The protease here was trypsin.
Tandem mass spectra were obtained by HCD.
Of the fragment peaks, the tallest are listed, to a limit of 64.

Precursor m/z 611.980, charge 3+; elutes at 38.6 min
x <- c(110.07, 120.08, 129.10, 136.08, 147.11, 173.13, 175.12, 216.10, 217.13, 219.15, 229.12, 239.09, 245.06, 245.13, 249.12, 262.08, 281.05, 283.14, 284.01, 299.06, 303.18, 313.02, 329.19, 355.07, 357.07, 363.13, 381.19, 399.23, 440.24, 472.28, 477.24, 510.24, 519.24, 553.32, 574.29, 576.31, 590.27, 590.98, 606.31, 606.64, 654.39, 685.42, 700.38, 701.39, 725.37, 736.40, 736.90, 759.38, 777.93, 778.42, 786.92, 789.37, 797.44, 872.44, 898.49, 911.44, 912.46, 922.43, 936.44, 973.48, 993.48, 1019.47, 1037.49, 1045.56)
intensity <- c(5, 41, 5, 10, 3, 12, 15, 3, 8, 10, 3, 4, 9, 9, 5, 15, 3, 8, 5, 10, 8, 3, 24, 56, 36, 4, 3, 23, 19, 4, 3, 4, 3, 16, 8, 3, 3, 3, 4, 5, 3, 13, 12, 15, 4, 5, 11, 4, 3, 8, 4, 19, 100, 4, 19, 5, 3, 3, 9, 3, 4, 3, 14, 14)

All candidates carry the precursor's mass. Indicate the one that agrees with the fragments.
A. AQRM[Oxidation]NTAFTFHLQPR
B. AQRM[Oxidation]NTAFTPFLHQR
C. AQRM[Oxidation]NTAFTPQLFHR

Option B, AQRM[Oxidation]NTAFTPFLHQR. How many b and y ions match? 9 for A, 13 for B and 10 for C.

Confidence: very strong
Fragment annotation: 110.07 imm(H), 120.08 imm(F), 175.12 y1, 216.10 int NT, 217.13 int PF-28, 245.13 int PF, 249.12 int FT, 262.08 int M[Oxidation]N, 303.18 y2, 363.13 int M[Oxidation]NT, 399.23 y6(2+), 440.24 y3, 510.24 b9-18(2+), 519.24 b9(2+), 553.32 y4, 606.31 parent-17(3+), 606.64 parent-17(3+) M+1, 700.38 y5, 725.37 b7-64, 789.37 b7, 797.44 y6, 872.44 b8-64, 898.49 y7, 936.44 b8, 973.48 b9-64, 1019.47 b9-18, 1037.49 b9, 1045.56 y8